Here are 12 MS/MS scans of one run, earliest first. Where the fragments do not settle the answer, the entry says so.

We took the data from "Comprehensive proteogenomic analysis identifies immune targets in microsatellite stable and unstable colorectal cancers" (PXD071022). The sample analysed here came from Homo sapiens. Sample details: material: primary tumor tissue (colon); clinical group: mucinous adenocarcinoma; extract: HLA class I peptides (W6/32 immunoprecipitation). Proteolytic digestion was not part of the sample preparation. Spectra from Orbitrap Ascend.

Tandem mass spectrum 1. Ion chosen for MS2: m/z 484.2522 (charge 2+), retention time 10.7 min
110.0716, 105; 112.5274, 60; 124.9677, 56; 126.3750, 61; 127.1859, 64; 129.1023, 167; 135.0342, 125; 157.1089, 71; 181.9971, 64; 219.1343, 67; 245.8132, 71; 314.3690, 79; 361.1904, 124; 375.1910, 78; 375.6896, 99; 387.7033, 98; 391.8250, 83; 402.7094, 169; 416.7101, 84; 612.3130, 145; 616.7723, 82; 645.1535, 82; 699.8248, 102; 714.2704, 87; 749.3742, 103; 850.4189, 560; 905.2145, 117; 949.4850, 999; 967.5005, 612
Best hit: RPPSSSHTV, probability 0.70
Precursor neutral mass: 966.490 Da
Matched peaks:
- 110.0716: imm. H
- 219.1343: y2
- 375.1910: b7++
- 416.7101: b8-H2O++
- 612.3130: b6
- 749.3742: b7
- 850.4189: b8
- 967.5005: prec

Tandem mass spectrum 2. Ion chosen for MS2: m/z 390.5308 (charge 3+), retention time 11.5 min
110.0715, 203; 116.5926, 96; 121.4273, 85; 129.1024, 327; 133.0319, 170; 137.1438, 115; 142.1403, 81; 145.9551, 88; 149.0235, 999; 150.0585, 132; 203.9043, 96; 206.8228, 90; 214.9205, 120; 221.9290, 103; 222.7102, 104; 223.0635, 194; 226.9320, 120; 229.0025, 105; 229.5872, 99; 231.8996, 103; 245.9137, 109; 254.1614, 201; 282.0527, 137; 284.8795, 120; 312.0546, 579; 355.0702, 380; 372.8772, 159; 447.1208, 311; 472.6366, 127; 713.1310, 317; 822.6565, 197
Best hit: unidentified
Precursor neutral mass: 1168.571 Da

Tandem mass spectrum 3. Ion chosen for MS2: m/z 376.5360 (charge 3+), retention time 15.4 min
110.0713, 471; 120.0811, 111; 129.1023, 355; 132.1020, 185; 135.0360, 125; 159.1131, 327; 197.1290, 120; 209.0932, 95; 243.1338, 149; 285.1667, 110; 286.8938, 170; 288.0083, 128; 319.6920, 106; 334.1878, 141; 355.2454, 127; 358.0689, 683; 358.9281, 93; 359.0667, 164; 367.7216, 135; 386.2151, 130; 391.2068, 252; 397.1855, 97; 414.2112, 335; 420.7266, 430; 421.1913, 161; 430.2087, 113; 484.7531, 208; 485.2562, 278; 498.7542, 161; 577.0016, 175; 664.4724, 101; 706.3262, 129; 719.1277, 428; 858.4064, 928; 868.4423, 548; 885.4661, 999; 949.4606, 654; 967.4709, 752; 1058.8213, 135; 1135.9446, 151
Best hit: RQEPRNSQL, probability 0.95
Error: +1.6 ppm
Precursor neutral mass: 1126.586 Da
Matched peaks:
- 132.1020: y1
- 243.1338: y2-NH3
- 285.1667: b2
- 334.1878: b5++
- 386.2151: a3
- 391.2068: b6++
- 397.1855: b3-NH3
- 414.2112: b3
- 498.7542: b8++
- 868.4423: b7

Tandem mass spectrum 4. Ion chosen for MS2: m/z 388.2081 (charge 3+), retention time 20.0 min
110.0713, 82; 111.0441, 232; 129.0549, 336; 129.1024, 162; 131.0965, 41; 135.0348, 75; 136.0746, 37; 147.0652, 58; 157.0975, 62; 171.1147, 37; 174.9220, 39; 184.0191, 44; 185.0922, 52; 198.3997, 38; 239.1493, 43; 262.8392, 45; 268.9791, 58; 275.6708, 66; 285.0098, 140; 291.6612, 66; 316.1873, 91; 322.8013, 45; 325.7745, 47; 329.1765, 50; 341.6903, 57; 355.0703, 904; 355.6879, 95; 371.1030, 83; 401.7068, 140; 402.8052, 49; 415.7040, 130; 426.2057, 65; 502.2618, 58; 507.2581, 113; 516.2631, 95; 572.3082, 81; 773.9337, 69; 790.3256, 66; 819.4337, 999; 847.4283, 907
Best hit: GPDRRQHPSL, probability 0.80
Precursor neutral mass: 1161.602 Da
Matched peaks:
- 110.0713: imm. H
- 291.6612: b5++
- 316.1873: y3
- 355.6879: b6++
- 415.7040: b7-NH3++
- 426.2057: b4
- 507.2581: b9-H2O++
- 516.2631: b9++
- 819.4337: a7
- 847.4283: b7

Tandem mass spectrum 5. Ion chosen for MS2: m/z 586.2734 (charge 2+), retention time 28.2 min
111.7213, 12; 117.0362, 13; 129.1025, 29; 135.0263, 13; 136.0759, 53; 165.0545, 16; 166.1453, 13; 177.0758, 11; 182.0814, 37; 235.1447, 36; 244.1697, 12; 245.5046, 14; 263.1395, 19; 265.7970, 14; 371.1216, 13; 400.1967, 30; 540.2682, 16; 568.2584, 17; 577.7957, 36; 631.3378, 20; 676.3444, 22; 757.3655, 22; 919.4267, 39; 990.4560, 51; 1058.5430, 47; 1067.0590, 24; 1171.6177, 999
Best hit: YVREQQDAY, probability 0.80
Precursor neutral mass: 1170.532 Da
Matched peaks:
- 136.0759: imm. Y
- 182.0814: y1
- 235.1447: a2
- 263.1395: b2
- 676.3444: b5
- 919.4267: b7
- 990.4560: b8

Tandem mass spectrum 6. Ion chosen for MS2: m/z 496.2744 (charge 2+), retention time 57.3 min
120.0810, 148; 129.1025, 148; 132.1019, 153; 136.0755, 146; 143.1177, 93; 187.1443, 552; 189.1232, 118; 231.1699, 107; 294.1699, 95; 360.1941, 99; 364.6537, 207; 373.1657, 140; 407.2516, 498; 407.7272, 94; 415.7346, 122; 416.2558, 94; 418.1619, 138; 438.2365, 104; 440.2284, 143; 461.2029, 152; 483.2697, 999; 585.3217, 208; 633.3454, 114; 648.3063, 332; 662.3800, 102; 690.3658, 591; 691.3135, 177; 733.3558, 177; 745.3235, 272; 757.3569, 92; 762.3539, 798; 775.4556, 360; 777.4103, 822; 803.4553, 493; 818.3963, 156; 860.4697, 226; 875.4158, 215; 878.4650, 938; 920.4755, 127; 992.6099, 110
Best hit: no reliable match
Precursor neutral mass: 990.534 Da
A peptide near this m/z would explain some peaks: RLHPEGLGL (2+), giving y1 132.1019, y2 189.1232, b3 407.2516, y6 585.3217, b5 633.3454, b6 690.3658, b7 803.4553, b8 860.4697

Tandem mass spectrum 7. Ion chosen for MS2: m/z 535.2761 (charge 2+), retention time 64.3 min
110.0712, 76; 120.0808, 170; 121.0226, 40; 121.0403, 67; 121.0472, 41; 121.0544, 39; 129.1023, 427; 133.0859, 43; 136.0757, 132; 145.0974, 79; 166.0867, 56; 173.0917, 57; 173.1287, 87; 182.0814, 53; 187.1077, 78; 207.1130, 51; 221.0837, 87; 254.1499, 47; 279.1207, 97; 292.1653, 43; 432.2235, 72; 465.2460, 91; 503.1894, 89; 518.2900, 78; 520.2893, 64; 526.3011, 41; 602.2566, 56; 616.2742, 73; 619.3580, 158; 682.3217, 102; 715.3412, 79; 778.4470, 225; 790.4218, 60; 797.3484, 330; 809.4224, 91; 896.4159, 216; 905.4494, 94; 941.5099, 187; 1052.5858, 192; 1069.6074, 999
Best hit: RLSYVGNNF, probability 0.85
Error: +2.2 ppm
Precursor neutral mass: 1068.538 Da
Matched peaks:
- 120.0808: imm. F
- 136.0757: imm. Y
- 166.0867: y1
- 520.2893: b4
- 619.3580: b5
- 790.4218: b7
- 896.4159: y8-NH3

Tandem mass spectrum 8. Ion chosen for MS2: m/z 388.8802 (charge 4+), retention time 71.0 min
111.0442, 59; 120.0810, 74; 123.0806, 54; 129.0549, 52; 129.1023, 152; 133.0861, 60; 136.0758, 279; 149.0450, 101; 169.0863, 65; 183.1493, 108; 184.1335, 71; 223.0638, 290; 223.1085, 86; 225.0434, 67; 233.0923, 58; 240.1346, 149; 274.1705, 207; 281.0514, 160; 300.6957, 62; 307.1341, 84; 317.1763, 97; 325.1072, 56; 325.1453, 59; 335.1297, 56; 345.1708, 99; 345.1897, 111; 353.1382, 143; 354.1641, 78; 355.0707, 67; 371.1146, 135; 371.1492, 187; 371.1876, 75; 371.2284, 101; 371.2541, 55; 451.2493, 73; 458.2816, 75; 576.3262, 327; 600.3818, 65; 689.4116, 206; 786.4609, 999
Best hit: no reliable match
Precursor neutral mass: 1551.492 Da

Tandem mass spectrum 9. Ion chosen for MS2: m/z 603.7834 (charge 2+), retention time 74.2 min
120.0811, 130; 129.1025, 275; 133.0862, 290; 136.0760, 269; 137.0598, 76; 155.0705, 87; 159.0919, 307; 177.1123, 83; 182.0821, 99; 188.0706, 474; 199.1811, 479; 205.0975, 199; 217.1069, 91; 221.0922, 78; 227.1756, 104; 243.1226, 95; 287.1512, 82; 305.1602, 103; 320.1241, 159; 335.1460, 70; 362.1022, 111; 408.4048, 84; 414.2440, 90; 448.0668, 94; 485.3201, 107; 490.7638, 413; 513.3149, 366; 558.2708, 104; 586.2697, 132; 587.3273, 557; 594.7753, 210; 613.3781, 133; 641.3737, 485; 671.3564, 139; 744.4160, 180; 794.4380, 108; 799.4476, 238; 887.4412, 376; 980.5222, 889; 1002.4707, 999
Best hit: RVSAVQMDDW, probability 0.95
Error: +1.9 ppm
Precursor neutral mass: 1205.552 Da
Matched peaks:
- 159.0919: imm. W
- 205.0975: y1
- 320.1241: y2
- 362.1022: internal MDD
- 414.2440: b4
- 485.3201: a5
- 513.3149: b5
- 594.7753: prec-H2O++
- 613.3781: a6
- 641.3737: b6
- 887.4412: b8
- 1002.4707: b9

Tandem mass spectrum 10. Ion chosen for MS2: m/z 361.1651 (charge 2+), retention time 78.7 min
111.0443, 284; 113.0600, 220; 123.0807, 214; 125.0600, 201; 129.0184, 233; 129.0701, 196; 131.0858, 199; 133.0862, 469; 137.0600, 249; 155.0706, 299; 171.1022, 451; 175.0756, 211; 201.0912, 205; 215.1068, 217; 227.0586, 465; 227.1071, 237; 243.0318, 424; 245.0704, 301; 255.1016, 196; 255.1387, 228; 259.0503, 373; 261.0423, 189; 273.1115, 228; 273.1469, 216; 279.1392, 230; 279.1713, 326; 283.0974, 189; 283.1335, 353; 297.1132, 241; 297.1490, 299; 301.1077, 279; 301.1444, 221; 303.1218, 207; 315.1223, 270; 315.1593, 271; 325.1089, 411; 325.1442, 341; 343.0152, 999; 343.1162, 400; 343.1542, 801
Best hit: not identified
Precursor neutral mass: 720.316 Da

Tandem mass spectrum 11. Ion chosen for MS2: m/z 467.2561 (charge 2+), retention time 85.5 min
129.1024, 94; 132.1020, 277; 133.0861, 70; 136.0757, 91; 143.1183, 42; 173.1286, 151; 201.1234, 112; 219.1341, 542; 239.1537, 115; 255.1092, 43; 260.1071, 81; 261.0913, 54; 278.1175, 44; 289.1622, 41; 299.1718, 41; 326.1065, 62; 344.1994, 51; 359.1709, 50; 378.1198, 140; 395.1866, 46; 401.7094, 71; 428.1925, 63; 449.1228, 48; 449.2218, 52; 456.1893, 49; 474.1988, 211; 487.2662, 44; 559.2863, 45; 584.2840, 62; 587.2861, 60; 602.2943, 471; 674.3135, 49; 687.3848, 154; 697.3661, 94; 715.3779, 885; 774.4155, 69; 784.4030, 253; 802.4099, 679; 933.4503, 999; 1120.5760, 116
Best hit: KPGGFDISL, probability 0.90
Error: +1.0 ppm
Precursor neutral mass: 932.498 Da
Matched peaks:
- 132.1020: y1
- 201.1234: y2-H2O
- 219.1341: y2
- 359.1709: internal PGGF
- 401.7094: b8++
- 474.1988: internal PGGFD
- 487.2662: b5
- 584.2840: b6-H2O
- 587.2861: internal PGGFDI
- 602.2943: b6
- 687.3848: a7
- 697.3661: b7-H2O
- 715.3779: b7
- 774.4155: a8
- 784.4030: b8-H2O
- 802.4099: b8

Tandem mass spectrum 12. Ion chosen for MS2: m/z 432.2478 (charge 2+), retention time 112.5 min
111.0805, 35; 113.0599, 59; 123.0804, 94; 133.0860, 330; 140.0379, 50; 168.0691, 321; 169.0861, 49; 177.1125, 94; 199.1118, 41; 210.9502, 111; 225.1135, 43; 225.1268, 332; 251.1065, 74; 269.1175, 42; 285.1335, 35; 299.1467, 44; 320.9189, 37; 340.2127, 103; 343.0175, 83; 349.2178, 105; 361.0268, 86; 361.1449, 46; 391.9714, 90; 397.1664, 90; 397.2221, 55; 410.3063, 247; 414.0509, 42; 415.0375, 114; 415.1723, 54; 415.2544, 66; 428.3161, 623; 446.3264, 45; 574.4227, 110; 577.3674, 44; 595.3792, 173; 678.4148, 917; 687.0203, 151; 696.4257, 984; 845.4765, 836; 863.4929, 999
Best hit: unassigned
Precursor neutral mass: 862.481 Da